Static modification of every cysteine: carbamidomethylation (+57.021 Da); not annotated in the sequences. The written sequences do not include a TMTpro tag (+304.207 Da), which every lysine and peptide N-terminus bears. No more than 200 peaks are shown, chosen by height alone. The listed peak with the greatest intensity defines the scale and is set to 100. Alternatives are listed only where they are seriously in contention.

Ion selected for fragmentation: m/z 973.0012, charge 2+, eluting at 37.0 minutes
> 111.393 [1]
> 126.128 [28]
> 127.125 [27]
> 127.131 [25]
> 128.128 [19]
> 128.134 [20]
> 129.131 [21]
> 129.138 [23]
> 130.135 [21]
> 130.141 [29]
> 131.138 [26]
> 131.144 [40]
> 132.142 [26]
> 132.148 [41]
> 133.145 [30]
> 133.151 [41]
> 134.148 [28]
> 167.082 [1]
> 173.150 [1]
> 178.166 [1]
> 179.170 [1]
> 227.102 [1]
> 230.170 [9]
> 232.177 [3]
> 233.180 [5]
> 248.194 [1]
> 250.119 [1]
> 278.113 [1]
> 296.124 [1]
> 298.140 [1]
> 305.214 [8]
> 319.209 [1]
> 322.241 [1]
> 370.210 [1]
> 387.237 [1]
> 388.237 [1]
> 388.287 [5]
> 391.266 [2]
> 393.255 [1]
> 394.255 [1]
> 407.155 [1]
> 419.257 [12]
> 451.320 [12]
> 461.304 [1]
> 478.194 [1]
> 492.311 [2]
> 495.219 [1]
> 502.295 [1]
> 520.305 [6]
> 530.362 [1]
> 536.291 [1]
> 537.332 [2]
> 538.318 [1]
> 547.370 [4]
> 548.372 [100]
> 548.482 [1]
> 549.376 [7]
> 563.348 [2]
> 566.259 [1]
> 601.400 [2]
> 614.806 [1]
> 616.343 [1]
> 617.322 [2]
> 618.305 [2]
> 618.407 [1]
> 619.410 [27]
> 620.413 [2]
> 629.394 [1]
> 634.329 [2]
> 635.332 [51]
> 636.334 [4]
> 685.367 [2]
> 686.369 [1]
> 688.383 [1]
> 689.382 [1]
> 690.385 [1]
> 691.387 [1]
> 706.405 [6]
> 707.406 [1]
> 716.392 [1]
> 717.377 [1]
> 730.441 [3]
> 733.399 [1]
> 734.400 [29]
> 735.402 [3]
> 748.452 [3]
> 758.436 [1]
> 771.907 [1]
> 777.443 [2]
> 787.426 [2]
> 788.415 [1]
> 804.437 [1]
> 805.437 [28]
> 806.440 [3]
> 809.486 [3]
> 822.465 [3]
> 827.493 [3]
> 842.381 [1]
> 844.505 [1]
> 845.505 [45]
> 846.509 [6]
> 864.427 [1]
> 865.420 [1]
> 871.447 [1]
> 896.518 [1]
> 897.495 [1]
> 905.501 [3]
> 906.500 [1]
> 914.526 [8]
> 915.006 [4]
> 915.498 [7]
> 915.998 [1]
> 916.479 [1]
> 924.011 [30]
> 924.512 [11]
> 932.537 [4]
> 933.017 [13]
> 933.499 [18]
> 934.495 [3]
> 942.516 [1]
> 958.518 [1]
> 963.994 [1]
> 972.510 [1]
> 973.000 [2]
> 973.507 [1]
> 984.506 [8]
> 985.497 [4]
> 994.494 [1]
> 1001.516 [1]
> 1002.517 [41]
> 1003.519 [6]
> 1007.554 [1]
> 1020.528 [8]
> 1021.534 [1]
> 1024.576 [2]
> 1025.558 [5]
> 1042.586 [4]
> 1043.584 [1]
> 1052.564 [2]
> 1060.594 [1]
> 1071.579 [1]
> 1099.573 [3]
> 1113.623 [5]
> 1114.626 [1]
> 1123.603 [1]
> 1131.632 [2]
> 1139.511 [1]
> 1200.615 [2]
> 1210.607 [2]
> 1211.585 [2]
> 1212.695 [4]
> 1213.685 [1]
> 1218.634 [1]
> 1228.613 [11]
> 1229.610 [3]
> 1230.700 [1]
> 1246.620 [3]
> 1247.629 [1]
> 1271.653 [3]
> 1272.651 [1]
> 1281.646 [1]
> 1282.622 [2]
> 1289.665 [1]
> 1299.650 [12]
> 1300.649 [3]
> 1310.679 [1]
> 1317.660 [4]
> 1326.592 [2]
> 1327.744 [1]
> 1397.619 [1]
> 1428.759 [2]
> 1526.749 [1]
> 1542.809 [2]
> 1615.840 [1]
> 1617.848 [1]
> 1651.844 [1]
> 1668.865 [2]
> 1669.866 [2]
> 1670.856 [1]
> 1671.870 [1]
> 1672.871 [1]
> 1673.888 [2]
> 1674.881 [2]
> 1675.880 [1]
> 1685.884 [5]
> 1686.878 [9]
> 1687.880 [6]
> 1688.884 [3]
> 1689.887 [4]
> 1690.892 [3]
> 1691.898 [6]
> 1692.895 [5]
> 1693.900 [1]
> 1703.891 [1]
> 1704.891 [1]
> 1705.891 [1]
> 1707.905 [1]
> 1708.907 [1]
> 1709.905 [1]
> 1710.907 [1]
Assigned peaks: 451.32 (y1), 548.37 (y2), 619.41 (y3), 748.45 (y4), 845.51 (y5), 1526.75 (y11), 419.26 (b1), 520.31 (b2), 635.33 (b3), 734.40 (b4), 805.44 (b5), 933.50 (b6), 1326.59 (b9), 1397.62 (b10), 530.36 (y2-H2O), 601.40 (y3-H2O), 730.44 (y4-H2O), 827.49 (y5-H2O), 914.53 (y6-H3PO4), 994.49 (y6-H2O), 1042.59 (y7-H3PO4), 1113.62 (y8-H3PO4), 1212.70 (y9-H3PO4), 1428.76 (y11-H3PO4), 502.30 (b2-H2O), 617.32 (b3-H2O), 618.31 (b3-NH3), 716.39 (b4-H2O), 717.38 (b4-NH3), 787.43 (b5-H2O), 788.42 (b5-NH3), 1002.52 (b7-H3PO4), 1099.57 (b8-H3PO4), 1228.61 (b9-H3PO4), 1299.65 (b10-H3PO4), 391.27 (a1), 492.31 (a2), 706.41 (a4), 777.44 (a5), 905.50 (a6), 924.01 (parent-H3PO4++), 963.99 (parent-H2O++), 973.00 (parent++), 227.10 (internal PE), 298.14 (internal PEA), 305.21 (whole tag), 126.13 (reporter ion), 127.13 (reporter ion), 127.13 (reporter ion), 128.13 (reporter ion), 128.13 (reporter ion), 129.13 (reporter ion), 129.14 (reporter ion), 130.14 (reporter ion), 130.14 (reporter ion), 131.14 (reporter ion), 131.14 (reporter ion), 132.14 (reporter ion), 132.15 (reporter ion), 133.15 (reporter ion), 133.15 (reporter ion), 134.15 (reporter ion), 549.38 (y2 iso1), 620.41 (y3 iso1), 636.33 (b3 iso1), 707.41 (a4 iso1), 735.40 (b4 iso1), 806.44 (b5 iso1), 846.51 (y5 iso1), 906.50 (a6 iso1), 924.51 (parent-H3PO4++ iso1), 934.50 (b6 iso1), 973.51 (parent++ iso1), 1003.52 (b7-H3PO4 iso1), 1043.58 (y7-H3PO4 iso1), 1114.63 (y8-H3PO4 iso1), 1229.61 (b9-H3PO4 iso1), 1300.65 (b10-H3PO4 iso1)
Proposed sequence: NTDVAQS(+79.97)PEAPK [almost certain]
Bonds covered: 11 of 11
Protein: Ribosome-binding protein 1 (RRBP1, Q9P2E9)
Precursor neutral mass: 1943.988 Da

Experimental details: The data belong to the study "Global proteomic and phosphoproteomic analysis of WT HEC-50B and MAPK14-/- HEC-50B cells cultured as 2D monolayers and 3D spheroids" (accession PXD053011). Species sampled: Homo sapiens. Proteolysis: trypsin. Mass spectrometer Orbitrap Exploris 480, fragmentation HCD.